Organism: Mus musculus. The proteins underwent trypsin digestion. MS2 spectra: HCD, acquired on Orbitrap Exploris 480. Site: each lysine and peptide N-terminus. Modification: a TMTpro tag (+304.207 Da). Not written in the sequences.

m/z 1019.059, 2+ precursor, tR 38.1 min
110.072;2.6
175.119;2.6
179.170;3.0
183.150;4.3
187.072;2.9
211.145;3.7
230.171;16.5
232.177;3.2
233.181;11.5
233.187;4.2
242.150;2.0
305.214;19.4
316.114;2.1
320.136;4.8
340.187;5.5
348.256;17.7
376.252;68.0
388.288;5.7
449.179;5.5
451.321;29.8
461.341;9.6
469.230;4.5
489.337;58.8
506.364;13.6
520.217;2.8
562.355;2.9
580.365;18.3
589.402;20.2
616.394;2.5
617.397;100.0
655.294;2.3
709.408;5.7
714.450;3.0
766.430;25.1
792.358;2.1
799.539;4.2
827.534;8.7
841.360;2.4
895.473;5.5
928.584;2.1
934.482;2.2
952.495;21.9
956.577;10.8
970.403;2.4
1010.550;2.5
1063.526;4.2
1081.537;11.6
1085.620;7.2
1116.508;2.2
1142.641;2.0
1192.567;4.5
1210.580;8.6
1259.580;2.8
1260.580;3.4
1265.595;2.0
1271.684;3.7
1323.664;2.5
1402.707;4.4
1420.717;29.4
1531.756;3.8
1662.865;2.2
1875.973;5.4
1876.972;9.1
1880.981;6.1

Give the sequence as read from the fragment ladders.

At charge 2+, a precursor m/z of 1019.059 gives a neutral mass of 2036.103 Da.

Starting from water plus a proton (19.018), the y series reads from the C-terminus:
y1 451.321: +432.303 = K(+304.21)
y2 580.365: +129.044 = E
y3 709.408: +129.043 = E
y4 766.430: +57.022 = G
y5 895.473: +129.043 = E
y6 952.495: +57.022 = G
y7 1081.537: +129.042 = E
y8 1210.580: +129.043 = E
y9 1323.664: +113.084 = L/I
y10 1420.717: +97.053 = P
From: last y ion; to: whole peptide (MH+); difference: 616.39 = a gap consistent with R + R, after taking off the terminal +304.21

b fragments, read from the N-terminus, starting with one proton (1.007):
b1 376.252: +375.245 = A with the terminal +304.21
b2 489.337: +113.085 = L/I
b3 617.397: +128.060 = Q
b4 714.450: +97.053 = P
b5 827.534: +113.084 = L/I
b6 956.577: +129.043 = E
b7 1085.620: +129.043 = E
b8 1142.641: +57.021 = G
b9 1271.684: +129.043 = E

The matching peptide is ALQPLEEGEGEEK; 2036.092 Da is its calculated mass. The mass differences alone cannot distinguish L from I.

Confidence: confident, 99%
Explained peaks: b3 at 617.397 | b1 at 376.252 | b2 at 489.337 | y1 at 451.321 | y10 at 1420.717 | y4 at 766.430 | y6 at 952.495 | a3 at 589.402 | intact tag at 305.214 | y2 at 580.365 | a1 at 348.256 | y7 at 1081.537 | b6 at 956.577 | a2 at 461.341 | b5 at 827.534 | y8 at 1210.580 | b7 at 1085.620 | y3 at 709.408 | y5 at 895.473 | int PLE at 340.187 | int PLEE at 469.230 | y8-H2O at 1192.567 | y10-H2O at 1402.707 | int PL-CO at 183.150 | a5 at 799.539 | y7-H2O at 1063.526 | y11-NH3 at 1531.756 | int PL at 211.145 | b9 at 1271.684 | b4 at 714.450 | int EG at 187.072 | y2-H2O at 562.355 | y9 at 1323.664 | precursor-NH3 2+ at 1010.550 | int PLEEGE at 655.294 | y6-H2O at 934.482 | int EEG at 316.114 | a6 at 928.584 | b8 at 1142.641 | int LQ at 242.150